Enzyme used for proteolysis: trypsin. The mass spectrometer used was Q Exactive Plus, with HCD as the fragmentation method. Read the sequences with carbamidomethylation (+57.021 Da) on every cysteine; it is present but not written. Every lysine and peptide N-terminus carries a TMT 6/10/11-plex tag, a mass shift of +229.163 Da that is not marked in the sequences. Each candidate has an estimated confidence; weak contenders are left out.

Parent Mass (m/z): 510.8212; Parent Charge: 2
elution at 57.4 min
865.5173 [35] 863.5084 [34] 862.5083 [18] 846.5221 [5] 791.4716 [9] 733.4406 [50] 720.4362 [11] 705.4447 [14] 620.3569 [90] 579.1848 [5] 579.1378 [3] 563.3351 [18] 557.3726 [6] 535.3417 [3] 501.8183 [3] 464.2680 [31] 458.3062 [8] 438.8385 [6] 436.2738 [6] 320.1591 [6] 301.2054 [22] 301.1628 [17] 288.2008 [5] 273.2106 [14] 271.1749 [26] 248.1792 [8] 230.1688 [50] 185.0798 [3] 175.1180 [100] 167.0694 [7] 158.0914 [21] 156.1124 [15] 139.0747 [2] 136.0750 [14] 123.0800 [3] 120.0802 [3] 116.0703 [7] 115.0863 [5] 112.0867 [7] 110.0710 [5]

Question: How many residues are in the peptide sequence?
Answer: Residues: 7.

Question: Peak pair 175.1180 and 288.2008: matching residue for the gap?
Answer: Between the peaks lies a gap of 113.0828, matching leucine or isoleucine (L/I), for which the residue mass is 113.0841.

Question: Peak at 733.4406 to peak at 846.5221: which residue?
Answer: The observed gap, 113.0815, agrees with the residue mass of leucine or isoleucine (L/I), 113.0841.

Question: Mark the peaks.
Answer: 175.1180 = y1 +R, 288.2008 = y2 +L, 458.3062 = y4 +GL, 557.3726 = y5 +V, 720.4362 = y6 +Y, 301.2054 = b1 +A, 464.2680 = b2 +Y, 563.3351 = b3 +V, 620.3569 = b4 +G, 733.4406 = b5 +L, 846.5221 = b6 +L, 158.0914 = y1-NH3, 271.1749 = y2-NH3, 273.2106 = a1, 436.2738 = a2, 535.3417 = a3, 705.4447 = a5, 501.8183 = parent-H2O 2+, 320.1591 = int(YVG), 112.0867 = imm. R-NH3, 136.0750 = imm. Y, 230.1688 = cleaved tag

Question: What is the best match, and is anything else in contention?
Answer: AYVGLLR
Certainty: almost certain, 99%
Competing matches: nothing close